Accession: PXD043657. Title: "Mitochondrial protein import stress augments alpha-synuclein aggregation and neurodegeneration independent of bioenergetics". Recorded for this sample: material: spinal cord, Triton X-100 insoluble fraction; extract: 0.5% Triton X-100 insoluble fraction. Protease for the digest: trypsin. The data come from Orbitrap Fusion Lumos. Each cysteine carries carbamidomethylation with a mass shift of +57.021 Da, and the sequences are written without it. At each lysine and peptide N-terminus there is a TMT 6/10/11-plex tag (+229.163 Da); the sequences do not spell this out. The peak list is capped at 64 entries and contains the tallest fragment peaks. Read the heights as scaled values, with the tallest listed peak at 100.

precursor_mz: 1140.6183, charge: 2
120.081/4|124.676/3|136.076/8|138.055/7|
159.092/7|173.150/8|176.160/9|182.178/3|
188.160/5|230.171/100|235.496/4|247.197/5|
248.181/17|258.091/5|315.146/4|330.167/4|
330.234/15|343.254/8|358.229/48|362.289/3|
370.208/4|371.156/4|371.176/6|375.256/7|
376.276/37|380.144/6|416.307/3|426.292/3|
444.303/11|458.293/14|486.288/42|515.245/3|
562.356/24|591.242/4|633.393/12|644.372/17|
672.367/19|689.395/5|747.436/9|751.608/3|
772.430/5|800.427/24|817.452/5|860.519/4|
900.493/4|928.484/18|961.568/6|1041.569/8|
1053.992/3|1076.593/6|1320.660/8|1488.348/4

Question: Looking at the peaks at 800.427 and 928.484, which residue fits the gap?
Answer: Measured gap 128.057 versus residue mass 128.059: a match to glutamine (Q).

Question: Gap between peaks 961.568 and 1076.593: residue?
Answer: Delta = 115.025; match: aspartate (D) (residue mass 115.027).

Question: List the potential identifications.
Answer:
- QQWQQLYDTLNAWK (0.99)

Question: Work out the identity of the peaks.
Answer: 136.076: immonium Y; 159.092: immonium W; 230.171: cleaved tag; 315.146: int(QW); 330.167: int(DTL); 330.234: a1; 358.229: b1; 370.208: int(QQL); 376.276: y1; 380.144: int(YDT); 458.293: a2; 486.288: b2; 562.356: y2; 633.393: y3; 644.372: a3; 672.367: b3; 747.436: y4; 772.430: a4; 800.427: b4; 860.519: y5; 900.493: a5; 928.484: b5; 961.568: y6; 1041.569: b6; 1076.593: y7

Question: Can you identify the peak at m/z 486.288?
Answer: The signal at m/z 486.288 is annotated b2: the first 2 residues (QQ), charge 1+.